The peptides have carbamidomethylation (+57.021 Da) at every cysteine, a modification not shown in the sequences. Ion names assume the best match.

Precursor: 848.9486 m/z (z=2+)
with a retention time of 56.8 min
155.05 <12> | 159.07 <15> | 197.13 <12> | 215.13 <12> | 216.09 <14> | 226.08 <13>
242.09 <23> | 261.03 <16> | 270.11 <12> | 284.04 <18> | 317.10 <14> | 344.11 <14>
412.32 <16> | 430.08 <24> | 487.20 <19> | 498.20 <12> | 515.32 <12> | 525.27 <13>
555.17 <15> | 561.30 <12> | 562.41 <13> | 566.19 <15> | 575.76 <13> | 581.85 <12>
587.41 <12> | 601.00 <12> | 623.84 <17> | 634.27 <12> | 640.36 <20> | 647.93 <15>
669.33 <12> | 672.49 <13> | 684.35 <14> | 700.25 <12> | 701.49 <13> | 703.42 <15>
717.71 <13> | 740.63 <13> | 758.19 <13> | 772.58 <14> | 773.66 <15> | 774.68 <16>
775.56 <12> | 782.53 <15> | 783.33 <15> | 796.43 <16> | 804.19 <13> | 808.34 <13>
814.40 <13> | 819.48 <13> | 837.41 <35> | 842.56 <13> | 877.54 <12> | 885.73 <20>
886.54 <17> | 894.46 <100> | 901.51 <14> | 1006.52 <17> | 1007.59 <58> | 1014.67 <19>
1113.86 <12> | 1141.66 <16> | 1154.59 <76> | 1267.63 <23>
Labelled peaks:
  837.41 y6+
  894.46 y7+ +G
  1007.59 y8+ +I
  1154.59 y9+ +F
  1267.63 y10+ +I
  215.13 b2+ +IT
  430.08 b4+ +SQ
  197.13 b2-H2O+
  525.27 b5-H2O+
  842.56 b8-H2O+
  515.32 a5+
Best candidate: ITSQIFIGPTYYQR[Label:13C(6)15N(4)] (0.99)
Modified residues: a heavy SILAC label on R14 | Molecular formula: C73[13C]6H119N15[15N]4O22 | Matched intensity: 33% | Backbone bonds with an ion: 6 of 13 | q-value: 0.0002 | Source protein: DNA-directed RNA polymerase II subunit RPB2 (POLR2B, P30876) | Location: 1037-1050 | Species: Homo sapiens

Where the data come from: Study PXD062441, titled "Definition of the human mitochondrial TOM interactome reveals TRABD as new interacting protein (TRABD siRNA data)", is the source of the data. The biological source of the sample is Homo sapiens. Conditions of this sample: strain: HEK293 Flp-In T-REx; material: whole cell lysate; medium: SILAC DMEM high glucose with 10% dialyzed FBS; time: 72 h after siRNA transfection; silac mix: TRABD siRNA versus non-targeting siRNA. Proteolytic enzyme: trypsin. Spectra were acquired by HCD fragmentation; the instrument was Orbitrap Ascend. MS2 resolution: low (0.5 m/z tolerance).